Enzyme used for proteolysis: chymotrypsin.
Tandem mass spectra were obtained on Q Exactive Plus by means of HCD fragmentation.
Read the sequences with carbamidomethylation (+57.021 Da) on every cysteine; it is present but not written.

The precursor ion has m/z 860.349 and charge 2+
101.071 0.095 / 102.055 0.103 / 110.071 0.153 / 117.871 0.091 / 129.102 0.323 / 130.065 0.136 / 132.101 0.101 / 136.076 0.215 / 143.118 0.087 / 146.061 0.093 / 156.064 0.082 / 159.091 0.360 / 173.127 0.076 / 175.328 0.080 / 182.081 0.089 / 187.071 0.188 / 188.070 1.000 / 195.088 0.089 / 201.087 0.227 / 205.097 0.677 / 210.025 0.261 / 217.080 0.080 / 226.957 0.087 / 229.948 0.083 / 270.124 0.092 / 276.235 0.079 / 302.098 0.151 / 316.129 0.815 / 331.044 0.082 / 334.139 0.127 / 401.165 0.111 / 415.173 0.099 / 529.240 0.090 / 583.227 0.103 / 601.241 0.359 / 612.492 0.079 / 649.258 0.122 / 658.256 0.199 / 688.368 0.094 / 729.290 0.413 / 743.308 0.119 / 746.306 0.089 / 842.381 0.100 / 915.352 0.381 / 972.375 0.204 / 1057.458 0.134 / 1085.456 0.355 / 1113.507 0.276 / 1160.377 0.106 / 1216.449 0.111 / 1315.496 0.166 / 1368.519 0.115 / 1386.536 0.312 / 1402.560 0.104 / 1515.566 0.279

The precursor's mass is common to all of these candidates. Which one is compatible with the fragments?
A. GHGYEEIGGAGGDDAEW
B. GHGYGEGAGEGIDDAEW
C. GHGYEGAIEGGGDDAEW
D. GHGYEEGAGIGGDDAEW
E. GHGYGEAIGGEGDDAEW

Candidate B: GHGYGEGAGEGIDDAEW.

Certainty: 99%
Matched peaks: 102.06 E immonium | 110.07 H immonium | 136.08 Y immonium | 159.09 W immonium | 187.07 int(GE) | 195.09 b2 | 201.09 int(AE) | 205.10 y1 | 302.10 int(DDA) | 316.13 y2-18 | 334.14 y2 | 401.17 int(GIDD) | 415.17 b4 | 583.23 b6-18 | 601.24 b6 | 649.26 b14-18(2+) | 658.26 b7 | 729.29 b8 | 915.35 b10 | 972.38 b11 | 1057.46 a12 | 1085.46 b12 | 1315.50 b14 | 1368.52 b15-18 | 1386.54 b15